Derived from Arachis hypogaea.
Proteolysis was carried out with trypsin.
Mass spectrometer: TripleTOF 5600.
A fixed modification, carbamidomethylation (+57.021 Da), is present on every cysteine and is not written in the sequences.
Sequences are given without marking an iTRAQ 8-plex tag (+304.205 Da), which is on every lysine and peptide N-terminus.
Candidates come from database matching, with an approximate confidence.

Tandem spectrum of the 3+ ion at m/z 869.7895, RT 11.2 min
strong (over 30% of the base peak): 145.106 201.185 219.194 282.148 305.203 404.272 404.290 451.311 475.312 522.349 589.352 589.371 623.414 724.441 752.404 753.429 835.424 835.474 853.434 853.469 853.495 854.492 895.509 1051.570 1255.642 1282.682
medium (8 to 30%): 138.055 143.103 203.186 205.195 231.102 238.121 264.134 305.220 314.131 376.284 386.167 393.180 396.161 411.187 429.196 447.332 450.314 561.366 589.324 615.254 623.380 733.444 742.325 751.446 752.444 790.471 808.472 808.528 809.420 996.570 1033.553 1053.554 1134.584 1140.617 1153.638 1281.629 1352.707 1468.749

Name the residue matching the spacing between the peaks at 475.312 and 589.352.
The distance between the peaks is 114.040, which fits the residue mass of asparagine (N), 114.043.

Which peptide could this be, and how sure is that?
VANYTPTTEADSGTSGQTAK
Confidence: firm

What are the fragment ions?
376.28 (a1+); 429.20 (PTTE internal); 447.33 (a2+); 451.31 (y1+); 475.31 (b2+); 522.35 (y2+); 561.37 (a3+); 589.35 (b3+); 623.41 (y3+); 733.44 (y4-H2O+); 790.47 (y5-H2O+); 808.47 (y5+); 835.47 (b5-H2O+); 853.47 (b5+); 895.51 (y6+); 996.57 (y7+); 1033.55 (b7-H2O+); 1051.57 (b7+); 1140.62 (y9+); 1255.64 (y10+); 1352.71 (b10+)

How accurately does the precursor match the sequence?
The calculated m/z comes out at 869.7834, for an error of +7.0 ppm.

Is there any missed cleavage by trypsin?
No site was missed.

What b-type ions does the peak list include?
b2, b3, b5, b7 and b10.